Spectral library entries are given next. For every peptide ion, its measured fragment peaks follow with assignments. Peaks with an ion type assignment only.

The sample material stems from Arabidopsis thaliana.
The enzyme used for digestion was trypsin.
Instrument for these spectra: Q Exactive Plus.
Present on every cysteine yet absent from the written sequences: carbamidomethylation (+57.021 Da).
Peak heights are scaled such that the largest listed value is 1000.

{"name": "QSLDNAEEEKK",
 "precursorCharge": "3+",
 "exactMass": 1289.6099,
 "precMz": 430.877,
 "mz": [101.0715,102.0555,129.1026,130.0865,147.1131,199.0721,275.2065,322.6653,367.1910,424.2116,426.1995,473.2120,481.7238,533.2951,538.2719,540.2430,541.2342,611.2779,644.3247,662.3386,733.3730,962.4424],
 "rel_int": [151,407,1000,138,545,88,221,71,71,166,132,103,178,164,73,186,146,90,103,246,129,84],
 "ion": ["a_1","imm E","y_1-H2O","y_1-NH3","y_1","b_2-NH3","y_2","y_5-H2O^2","y_6^2","y_7^2","b_4-H2O","y_8-NH3^2","y_8^2","y_4","y_9^2","b_5-H2O","b_5-NH3","b_6-H2O","y_5-H2O","y_5","y_6","y_8"]}
Confidence in the match: almost certain

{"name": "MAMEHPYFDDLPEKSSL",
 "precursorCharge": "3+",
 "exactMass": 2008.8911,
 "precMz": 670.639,
 "mz": [175.0900,201.1230,203.0839,330.6816,355.1979,398.1487,434.2623,442.2297,529.2603,563.3055,572.2346,600.2264,619.2365,638.2477,660.3568,773.4493,860.3448,939.9299,1122.4246,1237.4678,1350.5393,1410.6750],
 "rel_int": [395,100,202,488,294,122,309,159,68,107,136,294,58,130,1000,71,110,56,59,697,99,91],
 "ion": ["a_2","y_2-H2O","b_2","y_6^2","internal PEK","internal MEH","y_4","internal PEKS","internal PEKSS","y_5","a_5","b_5","b_10^2","internal PYFDD","y_6","y_7","b_7","y_16^2","b_9","b_10","b_11","y_12"]}
Confidence in the match: almost certain